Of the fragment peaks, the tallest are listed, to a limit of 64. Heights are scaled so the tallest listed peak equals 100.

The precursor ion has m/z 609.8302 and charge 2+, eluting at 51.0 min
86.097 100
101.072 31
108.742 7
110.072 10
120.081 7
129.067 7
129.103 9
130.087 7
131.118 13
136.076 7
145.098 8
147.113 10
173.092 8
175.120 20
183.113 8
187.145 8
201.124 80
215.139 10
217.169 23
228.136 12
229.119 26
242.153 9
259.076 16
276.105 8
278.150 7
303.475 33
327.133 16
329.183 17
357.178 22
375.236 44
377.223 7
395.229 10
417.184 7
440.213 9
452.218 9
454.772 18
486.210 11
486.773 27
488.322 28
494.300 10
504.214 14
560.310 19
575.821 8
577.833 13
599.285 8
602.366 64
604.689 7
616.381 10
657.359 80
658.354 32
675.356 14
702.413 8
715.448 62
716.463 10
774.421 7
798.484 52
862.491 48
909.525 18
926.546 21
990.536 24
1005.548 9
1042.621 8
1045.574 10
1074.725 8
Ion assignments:
175.120	y1
375.236	y3
488.322	y4
602.366	y5
715.448	y6
862.491	y7
990.536	y8
229.119	b2
357.178	b3
504.214	b4
798.484	y7-CH4SO
926.546	y8-CH4SO
486.773	y8-H2O++
440.213	b4-CH4SO
599.285	b5-H2O
201.124	a2
329.183	a3
577.833	p-CH4SO++
228.136	internal IN
86.097	immonium L/I
101.072	immonium Q
Likeliest peptide: DLQM[Oxidation]INISLR
P(correct): 0.99
Mods: oxidation on M4
Calculated mass: 1217.6438 Da
Matched intensity: 57%
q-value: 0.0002
Source protein: Prohibitin (Phb2, A8DYI6)
Protein's organism: Drosophila melanogaster
Neutral mass: 1217.646 Da

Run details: The sample analysed here came from Drosophila melanogaster. Recorded for this sample: material: cultured cells; medium: Schneider's Drosophila medium; time: 48 h. The sample was digested using trypsin. Recorded with HCD fragmentation (instrument: Q Exactive HF).